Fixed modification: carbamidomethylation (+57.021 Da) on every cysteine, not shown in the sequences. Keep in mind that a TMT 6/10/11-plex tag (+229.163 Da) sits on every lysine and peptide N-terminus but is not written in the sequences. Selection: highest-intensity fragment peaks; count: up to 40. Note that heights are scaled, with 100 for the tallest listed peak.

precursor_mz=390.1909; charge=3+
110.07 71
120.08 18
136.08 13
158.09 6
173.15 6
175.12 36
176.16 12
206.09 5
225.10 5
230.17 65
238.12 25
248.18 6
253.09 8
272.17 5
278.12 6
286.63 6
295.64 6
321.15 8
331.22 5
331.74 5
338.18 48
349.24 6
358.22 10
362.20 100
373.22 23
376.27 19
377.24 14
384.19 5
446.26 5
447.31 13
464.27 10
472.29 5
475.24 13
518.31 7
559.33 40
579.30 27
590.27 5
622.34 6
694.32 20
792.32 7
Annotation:
y1: 175.12
y2: 338.18
y3: 475.24
y3 2+: 238.12
y4: 590.27
y4 2+: 295.64
y6: 792.32
b1: 377.24
b2: 464.27
b3: 579.30
b4: 694.32
y1-NH3: 158.09
y2-NH3: 321.15
y4-H2O 2+: 286.63
b2-H2O: 446.26
a1: 349.24
precursor-H2O 3+: 384.19
internal DH-CO: 225.10
internal DH: 253.09
H immonium: 110.07
F immonium: 120.08
Y immonium: 136.08
cleaved tag: 230.17
Peptide: FSDDHYR - 0.99
Molecular formula: C49[13C]4H74N13[15N]O16
Theoretical neutral mass: 1167.5512 Da
Intensity explained: 61%
Bonds covered: 6 of 6
Source protein: proton-translocating NAD(P)(+) transhydrogenase (NNT, A0ABI7ZK95)
Protein positions: 103-109
Taxon: Felis catus

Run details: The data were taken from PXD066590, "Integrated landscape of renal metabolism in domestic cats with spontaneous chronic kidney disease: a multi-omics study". The specimen is from Felis catus. Sample conditions: material: kidney cortex. The digestion used trypsin. Which instrument? Orbitrap Fusion Lumos.